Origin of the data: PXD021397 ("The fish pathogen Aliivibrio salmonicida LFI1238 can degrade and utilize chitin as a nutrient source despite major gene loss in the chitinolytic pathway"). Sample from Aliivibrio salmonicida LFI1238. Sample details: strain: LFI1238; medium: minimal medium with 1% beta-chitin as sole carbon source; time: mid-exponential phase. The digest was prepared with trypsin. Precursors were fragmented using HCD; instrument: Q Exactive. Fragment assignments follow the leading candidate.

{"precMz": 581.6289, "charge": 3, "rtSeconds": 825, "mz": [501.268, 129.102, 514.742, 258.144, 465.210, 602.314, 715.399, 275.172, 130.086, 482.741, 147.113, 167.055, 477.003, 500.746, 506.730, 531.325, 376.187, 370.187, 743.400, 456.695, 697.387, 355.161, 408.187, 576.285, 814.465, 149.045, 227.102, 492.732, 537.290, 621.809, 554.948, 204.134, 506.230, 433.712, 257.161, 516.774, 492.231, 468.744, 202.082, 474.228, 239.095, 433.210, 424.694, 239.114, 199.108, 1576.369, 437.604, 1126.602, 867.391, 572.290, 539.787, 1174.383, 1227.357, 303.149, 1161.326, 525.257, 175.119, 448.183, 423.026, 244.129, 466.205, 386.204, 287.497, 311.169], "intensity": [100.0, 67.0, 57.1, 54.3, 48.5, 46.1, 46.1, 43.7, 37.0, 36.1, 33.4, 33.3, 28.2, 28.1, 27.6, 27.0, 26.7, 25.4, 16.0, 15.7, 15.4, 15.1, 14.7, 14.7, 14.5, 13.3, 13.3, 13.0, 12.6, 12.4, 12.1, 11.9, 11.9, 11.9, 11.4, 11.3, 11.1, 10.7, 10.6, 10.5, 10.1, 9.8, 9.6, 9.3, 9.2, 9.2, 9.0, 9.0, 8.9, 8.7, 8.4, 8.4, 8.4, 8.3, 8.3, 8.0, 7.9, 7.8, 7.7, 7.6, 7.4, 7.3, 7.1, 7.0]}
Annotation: 501.27 y4, 129.10 y1-H2O, 514.74 b8(2+), 258.14 y2-NH3, 465.21 b7(2+), 602.31 y5, 715.40 y6, 275.17 y2, 130.09 y1-NH3, 147.11 y1, 456.70 b7-NH3(2+), 697.39 y6-H2O, 355.16 internal PEQ, 408.19 b6(2+), 814.47 y7, 227.10 internal PE, 537.29 b4, 621.81 b10(2+), 506.23 b8-NH3(2+), 257.16 y2-H2O, 199.11 internal TP, 386.20 y3-H2O
Best candidate: KRHDMM[Oxidation]NVLTPEQK (confidence 60%); or KRHDM[Oxidation]MNVLTPEQK (confidence 40%)
Protein match: Periplasmic protein CpxP (VSAL_I2796, B6EN62)
Species: Aliivibrio salmonicida
Measured neutral mass: 1741.865 Da